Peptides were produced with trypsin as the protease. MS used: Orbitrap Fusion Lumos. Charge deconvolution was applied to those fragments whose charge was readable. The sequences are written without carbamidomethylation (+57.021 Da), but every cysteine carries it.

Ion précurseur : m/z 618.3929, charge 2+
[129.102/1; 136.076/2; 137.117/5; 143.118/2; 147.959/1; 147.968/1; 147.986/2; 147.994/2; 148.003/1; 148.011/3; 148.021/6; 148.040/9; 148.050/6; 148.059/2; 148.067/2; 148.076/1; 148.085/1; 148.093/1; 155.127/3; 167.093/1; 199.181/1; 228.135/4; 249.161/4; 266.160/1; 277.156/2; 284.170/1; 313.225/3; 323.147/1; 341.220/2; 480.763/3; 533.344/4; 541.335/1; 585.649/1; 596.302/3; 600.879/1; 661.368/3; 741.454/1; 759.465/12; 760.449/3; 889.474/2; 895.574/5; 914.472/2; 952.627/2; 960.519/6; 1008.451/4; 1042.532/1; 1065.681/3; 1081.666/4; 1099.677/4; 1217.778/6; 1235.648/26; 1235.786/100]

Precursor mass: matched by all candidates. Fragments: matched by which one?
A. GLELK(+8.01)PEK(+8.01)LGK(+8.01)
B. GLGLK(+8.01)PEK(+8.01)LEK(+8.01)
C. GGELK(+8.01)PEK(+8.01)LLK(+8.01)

Pick B, GLGLK(+8.01)PEK(+8.01)LEK(+8.01). b and y ions that find a matching peak: 5 for A, 11 for B and 3 for C.

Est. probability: 0.99
Ions assigned: y(1)-H2O = 137.117, a(2) = 143.118, y(1) = 155.127, b(3) = 228.135, y(2)-H2O = 266.160, y(2) = 284.170, a(4) = 313.225, b(4) = 341.220, y(9)++ = 533.344, b(10)++ = 541.335, y(6)-H2O = 741.454, y(6) = 759.465, y(7) = 895.574, b(9) = 952.627, y(9) = 1065.681, b(10) = 1081.666, prec = 1235.786